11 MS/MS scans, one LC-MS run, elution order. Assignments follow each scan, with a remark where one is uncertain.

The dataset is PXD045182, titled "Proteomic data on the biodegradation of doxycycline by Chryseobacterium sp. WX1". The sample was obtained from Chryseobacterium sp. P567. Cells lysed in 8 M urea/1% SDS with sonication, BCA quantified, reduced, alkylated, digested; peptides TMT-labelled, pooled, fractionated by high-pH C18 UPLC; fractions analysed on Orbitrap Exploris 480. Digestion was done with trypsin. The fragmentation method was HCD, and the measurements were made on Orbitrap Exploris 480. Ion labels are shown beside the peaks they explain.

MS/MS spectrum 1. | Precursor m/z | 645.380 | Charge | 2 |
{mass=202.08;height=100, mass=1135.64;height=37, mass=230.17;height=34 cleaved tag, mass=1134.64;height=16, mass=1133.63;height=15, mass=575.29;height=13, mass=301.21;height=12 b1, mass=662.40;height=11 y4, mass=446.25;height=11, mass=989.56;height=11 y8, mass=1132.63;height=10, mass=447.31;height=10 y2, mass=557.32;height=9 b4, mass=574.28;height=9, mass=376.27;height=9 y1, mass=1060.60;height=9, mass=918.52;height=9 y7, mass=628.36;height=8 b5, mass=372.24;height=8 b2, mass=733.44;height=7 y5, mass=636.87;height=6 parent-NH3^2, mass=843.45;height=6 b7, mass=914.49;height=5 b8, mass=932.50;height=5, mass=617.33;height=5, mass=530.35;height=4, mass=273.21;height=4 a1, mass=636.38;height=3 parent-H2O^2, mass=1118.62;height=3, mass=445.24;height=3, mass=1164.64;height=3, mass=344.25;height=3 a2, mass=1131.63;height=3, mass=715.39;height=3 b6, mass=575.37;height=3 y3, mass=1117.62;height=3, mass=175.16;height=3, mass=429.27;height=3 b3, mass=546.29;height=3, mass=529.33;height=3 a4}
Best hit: [+229.1629]-AAGQASQAK[+229.1629], probability 99%

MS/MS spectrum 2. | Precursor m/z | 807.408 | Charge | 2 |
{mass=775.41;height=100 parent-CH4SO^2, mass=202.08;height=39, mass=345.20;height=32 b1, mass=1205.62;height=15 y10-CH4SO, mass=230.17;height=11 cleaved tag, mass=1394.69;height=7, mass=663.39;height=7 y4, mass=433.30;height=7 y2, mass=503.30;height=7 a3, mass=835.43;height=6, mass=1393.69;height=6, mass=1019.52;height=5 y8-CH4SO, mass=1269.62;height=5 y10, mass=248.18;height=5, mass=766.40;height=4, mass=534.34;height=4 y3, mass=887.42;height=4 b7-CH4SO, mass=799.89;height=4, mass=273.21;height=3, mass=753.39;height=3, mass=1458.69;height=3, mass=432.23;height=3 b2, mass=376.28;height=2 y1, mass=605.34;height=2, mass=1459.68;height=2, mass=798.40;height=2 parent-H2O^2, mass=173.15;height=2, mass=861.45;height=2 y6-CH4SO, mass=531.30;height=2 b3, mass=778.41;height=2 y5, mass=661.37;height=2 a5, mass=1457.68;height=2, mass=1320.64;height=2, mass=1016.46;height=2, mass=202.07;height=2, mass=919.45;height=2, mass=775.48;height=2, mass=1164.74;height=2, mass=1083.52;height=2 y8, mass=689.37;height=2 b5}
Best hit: [+229.1629]-N[+0.9840]SVGTM[+15.9949]DETGK[+229.1629], probability 99%

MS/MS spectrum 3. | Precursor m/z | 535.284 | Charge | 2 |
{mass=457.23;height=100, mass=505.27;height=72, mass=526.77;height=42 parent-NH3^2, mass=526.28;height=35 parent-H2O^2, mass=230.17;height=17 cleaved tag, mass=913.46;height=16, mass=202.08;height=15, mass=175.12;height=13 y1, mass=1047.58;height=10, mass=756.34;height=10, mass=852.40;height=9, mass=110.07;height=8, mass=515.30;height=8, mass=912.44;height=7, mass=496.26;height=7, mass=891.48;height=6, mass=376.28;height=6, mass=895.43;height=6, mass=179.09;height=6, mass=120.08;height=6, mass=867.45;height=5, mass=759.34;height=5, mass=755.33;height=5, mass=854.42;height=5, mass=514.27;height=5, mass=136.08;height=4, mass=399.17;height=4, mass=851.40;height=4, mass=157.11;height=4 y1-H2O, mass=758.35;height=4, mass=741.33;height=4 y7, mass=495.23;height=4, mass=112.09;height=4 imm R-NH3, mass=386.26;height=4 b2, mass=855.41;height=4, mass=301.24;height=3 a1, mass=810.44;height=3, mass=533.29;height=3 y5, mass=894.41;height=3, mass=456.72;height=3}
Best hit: [+229.1629]-VGEGMLGR with a sodium ion in place of a proton (+21.982 Da) (unlocalised), probability 55%

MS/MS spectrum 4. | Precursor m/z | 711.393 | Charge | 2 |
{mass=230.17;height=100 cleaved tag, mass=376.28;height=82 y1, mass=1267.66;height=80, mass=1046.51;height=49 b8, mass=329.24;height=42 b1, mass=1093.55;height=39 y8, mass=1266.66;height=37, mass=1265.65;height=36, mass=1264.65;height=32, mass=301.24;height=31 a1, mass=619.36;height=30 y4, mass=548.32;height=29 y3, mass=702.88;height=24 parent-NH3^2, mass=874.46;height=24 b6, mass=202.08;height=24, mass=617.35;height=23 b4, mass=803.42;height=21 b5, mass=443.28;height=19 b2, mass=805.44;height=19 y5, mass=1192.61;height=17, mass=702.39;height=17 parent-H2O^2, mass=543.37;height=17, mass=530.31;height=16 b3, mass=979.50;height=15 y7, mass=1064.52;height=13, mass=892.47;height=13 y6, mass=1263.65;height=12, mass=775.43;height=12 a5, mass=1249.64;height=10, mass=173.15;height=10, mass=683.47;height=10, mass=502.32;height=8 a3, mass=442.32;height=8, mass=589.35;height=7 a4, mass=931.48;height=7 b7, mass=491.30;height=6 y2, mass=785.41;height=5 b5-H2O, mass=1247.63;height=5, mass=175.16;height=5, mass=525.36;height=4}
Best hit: [+229.1629]-VNSSWAGDK[+229.1629], probability 99%

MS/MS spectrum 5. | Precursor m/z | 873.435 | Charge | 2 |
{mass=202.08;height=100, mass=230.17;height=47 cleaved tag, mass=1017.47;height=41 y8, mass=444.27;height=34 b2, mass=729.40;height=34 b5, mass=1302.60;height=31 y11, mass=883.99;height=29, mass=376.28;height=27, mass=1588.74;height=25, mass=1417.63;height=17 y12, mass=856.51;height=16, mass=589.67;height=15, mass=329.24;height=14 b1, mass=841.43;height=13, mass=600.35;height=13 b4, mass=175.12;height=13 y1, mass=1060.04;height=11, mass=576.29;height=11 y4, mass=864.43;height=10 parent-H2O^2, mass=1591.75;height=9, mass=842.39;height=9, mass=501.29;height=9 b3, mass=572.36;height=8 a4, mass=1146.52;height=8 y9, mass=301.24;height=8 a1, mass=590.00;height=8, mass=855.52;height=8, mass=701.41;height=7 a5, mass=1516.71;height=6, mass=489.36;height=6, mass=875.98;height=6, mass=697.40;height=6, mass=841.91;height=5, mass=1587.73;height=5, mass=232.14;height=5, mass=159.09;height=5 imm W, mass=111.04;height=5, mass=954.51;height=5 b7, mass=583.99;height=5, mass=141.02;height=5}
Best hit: [+229.1629]-VDGVEPQSETNWR, probability 99%

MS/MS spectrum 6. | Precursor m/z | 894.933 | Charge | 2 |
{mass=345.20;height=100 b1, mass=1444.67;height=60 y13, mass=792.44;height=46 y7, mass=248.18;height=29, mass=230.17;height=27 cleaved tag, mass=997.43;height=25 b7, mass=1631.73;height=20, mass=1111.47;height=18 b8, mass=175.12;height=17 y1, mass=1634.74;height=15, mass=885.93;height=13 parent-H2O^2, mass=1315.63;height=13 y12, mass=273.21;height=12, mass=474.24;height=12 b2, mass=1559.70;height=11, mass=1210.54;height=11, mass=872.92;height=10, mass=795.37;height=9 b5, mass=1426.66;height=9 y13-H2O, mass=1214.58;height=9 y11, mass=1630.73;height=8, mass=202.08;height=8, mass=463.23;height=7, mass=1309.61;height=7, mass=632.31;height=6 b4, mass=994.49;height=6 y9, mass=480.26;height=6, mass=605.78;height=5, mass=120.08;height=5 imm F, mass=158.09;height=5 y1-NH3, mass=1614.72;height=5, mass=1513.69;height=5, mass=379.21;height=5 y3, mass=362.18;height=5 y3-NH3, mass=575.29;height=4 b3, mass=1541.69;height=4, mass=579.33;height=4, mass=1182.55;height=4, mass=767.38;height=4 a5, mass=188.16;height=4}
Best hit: [+229.1629]-N[+0.9840]ETGYSDNIVSGFR, probability 70%; else [+229.1629]-N[+0.9840]ETGYSDNVISGFR, probability 30%

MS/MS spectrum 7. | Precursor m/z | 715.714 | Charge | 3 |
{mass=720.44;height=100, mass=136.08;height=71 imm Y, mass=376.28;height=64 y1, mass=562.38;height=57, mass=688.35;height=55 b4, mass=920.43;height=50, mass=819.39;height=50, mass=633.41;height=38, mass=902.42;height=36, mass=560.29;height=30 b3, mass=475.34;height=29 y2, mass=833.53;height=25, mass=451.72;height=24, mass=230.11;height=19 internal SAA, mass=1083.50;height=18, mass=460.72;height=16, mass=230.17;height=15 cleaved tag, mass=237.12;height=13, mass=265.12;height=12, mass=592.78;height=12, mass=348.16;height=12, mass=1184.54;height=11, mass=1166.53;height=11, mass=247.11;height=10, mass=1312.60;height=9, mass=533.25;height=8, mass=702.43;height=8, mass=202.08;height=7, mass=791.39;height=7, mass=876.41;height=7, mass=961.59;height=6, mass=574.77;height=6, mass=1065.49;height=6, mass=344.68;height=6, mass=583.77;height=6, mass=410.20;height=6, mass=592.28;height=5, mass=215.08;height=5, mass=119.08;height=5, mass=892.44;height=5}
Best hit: [+229.1629]-NTDQM[+15.9949]TYTQISAAVK[+229.1629], probability 50%; else [+229.1629]-NTDQMNYTQISAAVK[+229.1629] via the M+3 peak, probability 10%

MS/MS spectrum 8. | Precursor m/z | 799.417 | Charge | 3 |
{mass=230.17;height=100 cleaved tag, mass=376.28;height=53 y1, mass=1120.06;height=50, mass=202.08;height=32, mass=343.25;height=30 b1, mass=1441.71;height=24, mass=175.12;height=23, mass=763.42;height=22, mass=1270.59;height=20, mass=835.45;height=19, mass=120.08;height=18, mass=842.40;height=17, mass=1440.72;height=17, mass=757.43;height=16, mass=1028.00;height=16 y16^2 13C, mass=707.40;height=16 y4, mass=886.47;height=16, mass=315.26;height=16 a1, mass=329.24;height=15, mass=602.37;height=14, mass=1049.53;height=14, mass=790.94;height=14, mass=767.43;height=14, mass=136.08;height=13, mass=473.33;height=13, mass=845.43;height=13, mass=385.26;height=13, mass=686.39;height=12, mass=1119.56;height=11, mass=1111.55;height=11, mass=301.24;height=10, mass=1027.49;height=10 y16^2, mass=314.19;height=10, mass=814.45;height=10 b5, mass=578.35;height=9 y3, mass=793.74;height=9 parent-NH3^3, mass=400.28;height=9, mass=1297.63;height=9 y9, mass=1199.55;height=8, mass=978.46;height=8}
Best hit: [+229.1629]-IVEENIATPEQVDEAMK[+229.1629] plus a sodium ion in place of a proton (+21.982 Da), site not determined, probability 40%

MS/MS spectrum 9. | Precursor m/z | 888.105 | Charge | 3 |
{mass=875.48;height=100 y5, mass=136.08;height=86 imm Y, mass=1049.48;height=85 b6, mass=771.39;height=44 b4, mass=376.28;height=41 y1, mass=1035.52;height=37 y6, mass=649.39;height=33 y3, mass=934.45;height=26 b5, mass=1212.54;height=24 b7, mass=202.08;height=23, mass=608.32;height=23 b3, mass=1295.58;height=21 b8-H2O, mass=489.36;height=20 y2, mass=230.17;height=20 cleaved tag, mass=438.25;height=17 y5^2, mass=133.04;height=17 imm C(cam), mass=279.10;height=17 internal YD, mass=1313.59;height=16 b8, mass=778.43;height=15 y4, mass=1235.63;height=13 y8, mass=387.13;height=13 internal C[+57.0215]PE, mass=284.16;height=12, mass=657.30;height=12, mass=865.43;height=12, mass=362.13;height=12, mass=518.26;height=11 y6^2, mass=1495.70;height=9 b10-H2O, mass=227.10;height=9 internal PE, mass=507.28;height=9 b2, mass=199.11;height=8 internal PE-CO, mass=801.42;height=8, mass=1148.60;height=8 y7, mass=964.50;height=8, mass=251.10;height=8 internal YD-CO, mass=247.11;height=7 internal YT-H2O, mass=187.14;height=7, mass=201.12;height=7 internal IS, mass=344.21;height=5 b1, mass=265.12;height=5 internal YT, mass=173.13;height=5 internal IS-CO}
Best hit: [+229.1629]-NYTYYDYTISLC[+57.0215]PEC[+57.0215]LK[+229.1629] via the M+1 peak, probability 99%

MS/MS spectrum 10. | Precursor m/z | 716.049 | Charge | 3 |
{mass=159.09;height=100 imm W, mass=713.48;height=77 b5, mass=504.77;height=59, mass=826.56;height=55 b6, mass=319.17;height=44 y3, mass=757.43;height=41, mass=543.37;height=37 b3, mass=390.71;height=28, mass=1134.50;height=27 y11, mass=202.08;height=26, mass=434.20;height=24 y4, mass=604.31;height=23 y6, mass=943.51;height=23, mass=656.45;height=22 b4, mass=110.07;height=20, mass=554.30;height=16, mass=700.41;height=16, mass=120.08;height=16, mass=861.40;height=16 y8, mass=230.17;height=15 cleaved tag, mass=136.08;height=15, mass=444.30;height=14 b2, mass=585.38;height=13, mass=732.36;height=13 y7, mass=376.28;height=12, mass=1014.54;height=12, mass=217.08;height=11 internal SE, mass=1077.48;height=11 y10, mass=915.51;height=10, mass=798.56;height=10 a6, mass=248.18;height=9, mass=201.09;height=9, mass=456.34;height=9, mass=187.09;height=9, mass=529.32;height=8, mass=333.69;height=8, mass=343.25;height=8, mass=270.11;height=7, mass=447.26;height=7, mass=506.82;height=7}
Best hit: [+229.1629]-TIVIGLWGSEEQGLN[+0.9840]GSR, probability 98%

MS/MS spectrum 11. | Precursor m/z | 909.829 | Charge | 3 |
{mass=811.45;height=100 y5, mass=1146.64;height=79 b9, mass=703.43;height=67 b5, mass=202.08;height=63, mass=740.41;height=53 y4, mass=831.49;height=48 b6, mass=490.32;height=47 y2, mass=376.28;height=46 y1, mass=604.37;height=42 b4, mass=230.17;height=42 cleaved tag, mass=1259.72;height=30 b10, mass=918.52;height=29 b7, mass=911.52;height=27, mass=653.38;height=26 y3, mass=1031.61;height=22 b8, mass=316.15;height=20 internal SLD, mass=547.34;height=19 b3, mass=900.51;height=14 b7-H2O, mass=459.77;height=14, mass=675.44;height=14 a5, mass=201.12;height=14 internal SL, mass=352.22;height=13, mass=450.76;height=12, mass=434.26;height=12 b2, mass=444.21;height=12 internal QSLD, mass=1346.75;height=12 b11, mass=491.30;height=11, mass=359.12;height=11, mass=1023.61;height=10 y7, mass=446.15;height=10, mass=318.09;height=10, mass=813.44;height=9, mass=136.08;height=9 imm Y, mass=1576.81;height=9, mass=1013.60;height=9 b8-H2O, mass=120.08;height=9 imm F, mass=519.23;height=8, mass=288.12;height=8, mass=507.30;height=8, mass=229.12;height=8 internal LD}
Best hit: [+229.1629]-GFLGVQSLDLSNDQLVASYNK[+229.1629] via the M+1 peak, probability 75%; else [+229.1629]-GFLGVQSLDLSN[+0.9840]DQLVASYNK[+229.1629], probability 20%